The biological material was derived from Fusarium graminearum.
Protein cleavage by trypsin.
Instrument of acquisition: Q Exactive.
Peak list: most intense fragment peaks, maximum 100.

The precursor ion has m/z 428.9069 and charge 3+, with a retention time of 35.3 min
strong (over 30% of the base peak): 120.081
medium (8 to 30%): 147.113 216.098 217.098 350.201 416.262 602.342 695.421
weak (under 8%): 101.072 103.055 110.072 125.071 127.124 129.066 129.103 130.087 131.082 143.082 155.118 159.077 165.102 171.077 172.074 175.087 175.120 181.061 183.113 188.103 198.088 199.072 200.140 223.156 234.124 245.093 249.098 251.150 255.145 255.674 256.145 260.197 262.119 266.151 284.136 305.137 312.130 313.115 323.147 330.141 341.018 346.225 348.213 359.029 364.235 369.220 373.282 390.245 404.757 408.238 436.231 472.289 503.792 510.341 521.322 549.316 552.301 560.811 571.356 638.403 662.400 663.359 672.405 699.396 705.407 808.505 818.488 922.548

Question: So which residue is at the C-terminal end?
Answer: Lysine, i.e. K.

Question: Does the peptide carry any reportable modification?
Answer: Nope.

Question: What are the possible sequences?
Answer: FNTNIGQHILK
P(correct): 99%
Alternatives: none

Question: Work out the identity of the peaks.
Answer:
101.07	Imm-Q
110.07	Imm-H
120.08	Imm-F
129.10	y1-H2O
130.09	y1-NH3
147.11	y1
188.10	int(NT-CO)
198.09	int(NT-H2O)
216.10	int(NT)
223.16	int(HI-CO)
234.12	a2
245.09	b2-NH3
251.15	int(HI)
255.67	y4++
260.20	y2
262.12	b2
312.13	int(NTN-H2O)
323.15	int(GQH)
330.14	int(NTN)
348.21	y6++
364.24	int(HIL)
373.28	y3
404.76	y7++
436.23	int(IGQH)
503.79	y9-NH3++
510.34	y4
560.81	y10-NH3++
638.40	y5
695.42	y6
808.51	y7
922.55	y8

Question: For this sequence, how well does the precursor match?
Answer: The theoretical value, m/z 428.9068, yields a relative error of +0.2 ppm.

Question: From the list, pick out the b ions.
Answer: b2.

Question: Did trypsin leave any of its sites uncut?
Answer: No, none.

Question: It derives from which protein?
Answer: rRNA adenine N(6)-methyltransferase (FUG_LOCUS89308, A0A2H3HCT4, Gibberella zeae), residues 28 to 38.